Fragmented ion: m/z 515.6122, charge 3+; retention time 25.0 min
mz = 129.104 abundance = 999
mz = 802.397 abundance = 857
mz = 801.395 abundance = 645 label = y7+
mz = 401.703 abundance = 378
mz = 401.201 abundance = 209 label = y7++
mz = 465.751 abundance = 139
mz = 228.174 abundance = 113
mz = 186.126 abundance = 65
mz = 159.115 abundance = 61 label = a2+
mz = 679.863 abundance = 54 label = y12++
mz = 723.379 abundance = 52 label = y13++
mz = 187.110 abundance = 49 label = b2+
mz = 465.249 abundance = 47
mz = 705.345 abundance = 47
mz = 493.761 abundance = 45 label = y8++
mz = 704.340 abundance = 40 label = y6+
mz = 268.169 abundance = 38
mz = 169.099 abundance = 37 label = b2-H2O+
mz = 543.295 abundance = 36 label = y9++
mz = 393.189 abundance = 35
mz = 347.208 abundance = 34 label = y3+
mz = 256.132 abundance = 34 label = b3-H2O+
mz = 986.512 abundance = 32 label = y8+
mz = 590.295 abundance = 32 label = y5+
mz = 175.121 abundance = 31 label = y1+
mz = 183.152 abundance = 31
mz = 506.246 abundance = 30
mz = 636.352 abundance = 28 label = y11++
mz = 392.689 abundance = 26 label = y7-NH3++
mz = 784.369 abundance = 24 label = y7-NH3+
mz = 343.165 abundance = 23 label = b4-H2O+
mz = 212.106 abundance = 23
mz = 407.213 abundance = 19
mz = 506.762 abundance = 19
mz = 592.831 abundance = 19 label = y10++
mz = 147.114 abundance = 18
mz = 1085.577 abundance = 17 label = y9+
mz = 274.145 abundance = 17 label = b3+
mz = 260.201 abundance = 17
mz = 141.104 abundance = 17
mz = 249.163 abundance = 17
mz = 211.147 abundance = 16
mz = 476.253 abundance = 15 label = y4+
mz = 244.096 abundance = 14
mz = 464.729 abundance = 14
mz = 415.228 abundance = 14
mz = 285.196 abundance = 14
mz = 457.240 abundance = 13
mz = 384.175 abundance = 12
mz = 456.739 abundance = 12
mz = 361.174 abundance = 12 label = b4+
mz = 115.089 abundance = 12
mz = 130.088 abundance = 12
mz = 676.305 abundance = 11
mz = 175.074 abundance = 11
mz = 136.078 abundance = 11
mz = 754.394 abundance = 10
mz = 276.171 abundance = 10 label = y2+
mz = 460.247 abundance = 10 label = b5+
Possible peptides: {"VSSSVVK[Carbamidomethyl]PNNEATR": 0.90}
Mods: carbamidomethylation on K7; Monoisotopic mass: 1543.7954 Da; Mass error: +12.5 ppm; Neutral mass: 1543.815 Da

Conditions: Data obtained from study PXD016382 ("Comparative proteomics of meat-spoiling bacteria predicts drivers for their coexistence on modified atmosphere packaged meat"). Sample conditions: material: bacterial cells; medium: meat simulation medium; time: exponential growth phase. Proteolysis was carried out with trypsin. The peptide ions were fragmented by HCD; the mass spectrometer was Q Exactive HF-X.